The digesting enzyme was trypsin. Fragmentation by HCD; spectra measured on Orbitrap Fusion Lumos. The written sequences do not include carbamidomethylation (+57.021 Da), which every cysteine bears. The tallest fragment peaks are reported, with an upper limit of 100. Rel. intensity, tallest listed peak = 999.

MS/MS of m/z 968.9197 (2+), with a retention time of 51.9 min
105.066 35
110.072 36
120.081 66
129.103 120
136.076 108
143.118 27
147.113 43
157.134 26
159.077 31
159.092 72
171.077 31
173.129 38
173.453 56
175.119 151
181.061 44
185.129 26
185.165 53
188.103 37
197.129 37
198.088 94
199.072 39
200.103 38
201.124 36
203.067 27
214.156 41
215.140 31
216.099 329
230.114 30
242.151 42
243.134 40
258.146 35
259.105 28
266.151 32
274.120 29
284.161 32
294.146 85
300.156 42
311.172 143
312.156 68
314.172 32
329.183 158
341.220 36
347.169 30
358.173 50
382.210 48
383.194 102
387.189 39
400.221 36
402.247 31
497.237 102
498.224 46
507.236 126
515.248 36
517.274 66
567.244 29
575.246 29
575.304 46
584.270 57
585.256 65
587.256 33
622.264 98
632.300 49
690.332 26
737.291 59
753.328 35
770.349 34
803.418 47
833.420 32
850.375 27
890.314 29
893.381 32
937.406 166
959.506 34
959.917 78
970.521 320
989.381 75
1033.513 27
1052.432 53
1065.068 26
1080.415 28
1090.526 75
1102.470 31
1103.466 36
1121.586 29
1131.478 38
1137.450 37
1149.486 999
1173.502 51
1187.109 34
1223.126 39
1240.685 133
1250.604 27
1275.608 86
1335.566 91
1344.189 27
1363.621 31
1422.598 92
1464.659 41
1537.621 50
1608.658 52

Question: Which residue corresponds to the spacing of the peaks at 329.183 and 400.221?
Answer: The spacing comes out at 71.038. That corresponds to alanine (A), residue mass 71.037.

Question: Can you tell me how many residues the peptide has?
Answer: 17 amino acid residues.

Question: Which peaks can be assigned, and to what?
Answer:
| m/z | ion |
|---|---|
| 175.119 | y1 +R |
| 507.236 | y4 +TCA |
| 622.264 | y5 +D |
| 737.291 | y6 +D |
| 850.375 | y7 +L |
| 937.406 | y8 +S |
| 1052.432 | y9 +D |
| 1149.486 | y10 +P |
| 575.246 | y10^2 |
| 1335.566 | y11 +W |
| 1422.598 | y12 +S |
| 1537.621 | y13 +D |
| 1608.658 | y14 +A |
| 216.099 | b2 +QS |
| 329.183 | b3 +I |
| 400.221 | b4 +A |
| 515.248 | b5 +D |
| 1131.478 | y10-18 |
| 198.088 | b2-18 |
| 199.072 | b2-17 |
| 311.172 | b3-18 |
| 312.156 | b3-17 |
| 382.210 | b4-18 |
| 383.194 | b4-17 |
| 497.237 | b5-18 |
| 498.224 | b5-17 |
| 584.270 | b6-18 |
| 585.256 | b6-17 |
| 770.349 | b7-18 |
| 188.103 | a2 |
| 959.917 | precursor-18^2 |
| 157.134 | int. IA-28 |
| 173.129 | int. SI-28 |
| 185.129 | int. IA |
| 201.124 | int. SI |
| 203.067 | int. DS |
| 274.120 | int. SW |
| 300.156 | int. IAD |
| 387.189 | int. SIAD |
| 159.092 | immonium W |

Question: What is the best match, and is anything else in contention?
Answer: QSIADSWPDSLDDTCAR
Posterior probability: 99%
Close rivals: none in contention
Likely also present: SAAQLTGCWQTVDGIGDR (2+), giving b2 159.077, b3 230.114, y3 347.169, b4 358.173, y5 517.274, y6 632.300, y13 1464.659